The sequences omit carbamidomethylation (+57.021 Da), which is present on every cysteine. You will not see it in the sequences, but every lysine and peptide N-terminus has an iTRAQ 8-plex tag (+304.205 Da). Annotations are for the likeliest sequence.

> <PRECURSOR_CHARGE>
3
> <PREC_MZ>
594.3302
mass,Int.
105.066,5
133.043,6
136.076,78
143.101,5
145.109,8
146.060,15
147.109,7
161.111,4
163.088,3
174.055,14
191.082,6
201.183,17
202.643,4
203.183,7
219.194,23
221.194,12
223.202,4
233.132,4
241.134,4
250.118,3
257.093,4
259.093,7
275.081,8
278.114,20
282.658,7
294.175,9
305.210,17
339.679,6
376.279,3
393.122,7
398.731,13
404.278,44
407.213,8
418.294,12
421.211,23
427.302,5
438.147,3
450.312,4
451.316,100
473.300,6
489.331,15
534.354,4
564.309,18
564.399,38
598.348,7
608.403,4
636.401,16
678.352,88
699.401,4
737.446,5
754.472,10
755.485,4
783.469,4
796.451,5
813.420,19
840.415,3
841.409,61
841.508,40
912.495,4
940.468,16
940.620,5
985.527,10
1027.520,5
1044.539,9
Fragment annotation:
y1	451.316
y2	598.348
y3	699.401
y4	796.451
y4²⁺	398.731
b1	418.294
b2	489.331
b3	636.401
b4	783.469
b6	985.527
y2-CH4SO	534.354
a3	608.403
cleaved tag	305.210
Possible identities:
#1 IAFFSDPTM[Oxidation]K | confident
Explained intensity: 23%
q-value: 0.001

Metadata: Organism: Phaeodactylum tricornutum. Recorded for this sample: material: cells. Protein cleavage by trypsin. Analysis was carried out on LTQ Orbitrap Velos.